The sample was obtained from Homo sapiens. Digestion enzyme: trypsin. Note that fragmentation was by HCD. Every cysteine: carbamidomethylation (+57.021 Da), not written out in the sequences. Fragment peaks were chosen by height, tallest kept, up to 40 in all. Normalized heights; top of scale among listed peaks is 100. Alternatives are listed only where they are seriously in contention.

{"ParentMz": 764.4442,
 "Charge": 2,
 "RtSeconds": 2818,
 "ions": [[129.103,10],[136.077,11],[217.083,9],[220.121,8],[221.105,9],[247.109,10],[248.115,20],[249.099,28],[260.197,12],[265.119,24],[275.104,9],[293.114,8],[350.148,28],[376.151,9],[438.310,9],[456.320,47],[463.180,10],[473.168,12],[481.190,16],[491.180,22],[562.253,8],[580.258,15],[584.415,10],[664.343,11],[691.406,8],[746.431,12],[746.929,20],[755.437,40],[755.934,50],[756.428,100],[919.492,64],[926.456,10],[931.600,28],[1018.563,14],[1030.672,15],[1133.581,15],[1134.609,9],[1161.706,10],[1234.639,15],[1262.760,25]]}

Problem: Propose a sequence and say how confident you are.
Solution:
* QHTMVSFLKPVLK (0.99)

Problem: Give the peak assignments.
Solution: [(129.10, "y1-H2O"), (248.12, "b2-H2O"), (249.10, "b2-NH3"), (260.20, "y2"), (350.15, "b3-NH3"), (438.31, "y4-H2O"), (456.32, "y4"), (481.19, "b4-NH3"), (580.26, "b5-NH3"), (584.42, "y5"), (691.41, "y12-H2O++"), (755.44, "precursor-H2O++"), (755.93, "precursor-NH3++"), (926.46, "b8-H2O"), (931.60, "y8"), (1030.67, "y9"), (1161.71, "y10"), (1262.76, "y11")]

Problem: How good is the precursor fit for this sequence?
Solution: Calculated m/z: 764.4394; error: +6.2 ppm.

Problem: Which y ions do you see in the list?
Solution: y2, y4, y5, y8, y9, y10 and y11.

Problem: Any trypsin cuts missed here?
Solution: There are none.